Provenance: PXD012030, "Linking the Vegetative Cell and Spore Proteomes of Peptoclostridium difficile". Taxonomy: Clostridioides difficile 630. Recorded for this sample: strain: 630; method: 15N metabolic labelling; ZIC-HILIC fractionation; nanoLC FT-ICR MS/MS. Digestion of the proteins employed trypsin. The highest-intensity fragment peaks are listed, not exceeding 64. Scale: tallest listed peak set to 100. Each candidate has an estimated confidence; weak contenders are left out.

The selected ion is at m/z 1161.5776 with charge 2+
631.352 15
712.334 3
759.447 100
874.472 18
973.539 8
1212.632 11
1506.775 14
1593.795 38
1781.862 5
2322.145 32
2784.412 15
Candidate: IANELGMSNYQQVDKGNLTAR, 90%
Mods: none
Molecular formula: C97H160N30O34S
Precursor mass error: -1.2 ppm
Share of listed intensity explained: 94%
Bond coverage: 7 of 20
Protein: Small, acid-soluble spore protein alpha (sspA, Q183C2)
Neutral mass: 2321.141 Da
Termini: one end was not made by the enzyme
Interpreted peaks: y_6 = 631.352, b_7-17 = 712.334, y_7 = 759.447, y_8 = 874.472, y_9 = 973.539, y_11-17 = 1212.632, y_13 = 1506.775, y_14 = 1593.795, y_16 = 1781.862, precursor = 2322.145